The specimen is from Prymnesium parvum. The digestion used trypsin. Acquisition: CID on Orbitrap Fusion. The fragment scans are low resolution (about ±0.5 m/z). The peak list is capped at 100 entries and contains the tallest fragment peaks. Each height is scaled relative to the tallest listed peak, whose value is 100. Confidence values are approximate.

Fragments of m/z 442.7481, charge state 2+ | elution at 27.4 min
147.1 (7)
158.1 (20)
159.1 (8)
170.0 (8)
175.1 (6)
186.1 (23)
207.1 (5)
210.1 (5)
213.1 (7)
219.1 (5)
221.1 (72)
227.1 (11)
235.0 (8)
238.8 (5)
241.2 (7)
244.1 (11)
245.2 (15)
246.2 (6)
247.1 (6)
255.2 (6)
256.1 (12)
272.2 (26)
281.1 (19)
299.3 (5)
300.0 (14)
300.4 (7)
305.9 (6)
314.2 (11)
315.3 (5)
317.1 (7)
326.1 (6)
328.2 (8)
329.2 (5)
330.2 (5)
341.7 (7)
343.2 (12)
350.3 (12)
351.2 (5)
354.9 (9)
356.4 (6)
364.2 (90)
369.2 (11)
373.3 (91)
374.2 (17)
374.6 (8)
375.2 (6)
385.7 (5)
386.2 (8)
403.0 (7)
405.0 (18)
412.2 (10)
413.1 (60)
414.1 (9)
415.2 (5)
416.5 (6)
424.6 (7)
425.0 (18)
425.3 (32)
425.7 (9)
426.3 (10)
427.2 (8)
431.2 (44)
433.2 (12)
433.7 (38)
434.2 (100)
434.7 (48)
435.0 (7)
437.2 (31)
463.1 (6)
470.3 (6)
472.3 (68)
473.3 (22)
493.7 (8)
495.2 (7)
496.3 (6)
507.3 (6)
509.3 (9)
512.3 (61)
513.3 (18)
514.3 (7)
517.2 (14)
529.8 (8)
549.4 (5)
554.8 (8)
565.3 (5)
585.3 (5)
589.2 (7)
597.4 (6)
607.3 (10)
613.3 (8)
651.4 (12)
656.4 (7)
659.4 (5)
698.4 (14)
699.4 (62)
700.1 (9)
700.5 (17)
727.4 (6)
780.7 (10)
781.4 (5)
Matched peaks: y1 175.1 | y2 272.2 | y3 373.3 | y4 472.3 | y6 699.4 | y6 2+ 350.3 | b2 186.1 | b3 300.0 | b4 413.1 | b5 512.3 | b6 613.3 | y2-NH3 255.2 | a2 or y1-NH3 158.1 | p-H2O 2+ 434.2 | p-NH3 2+ 434.7 | y3 isotope 374.2 | b4 isotope 414.1 | y4 isotope 473.3 | b5 isotope 513.3
Matches:
* NANLVTPR (confidence 0.99)
Formula: C37H65N13O12
Calculated monoisotopic mass: 883.4876 Da
Error: -6.7 ppm
Backbone bonds with an ion: 6 of 7
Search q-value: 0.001
Organism: Prymnesium parvum
Observed mass: 883.482 Da
Residues the ladder does not order: N1-A2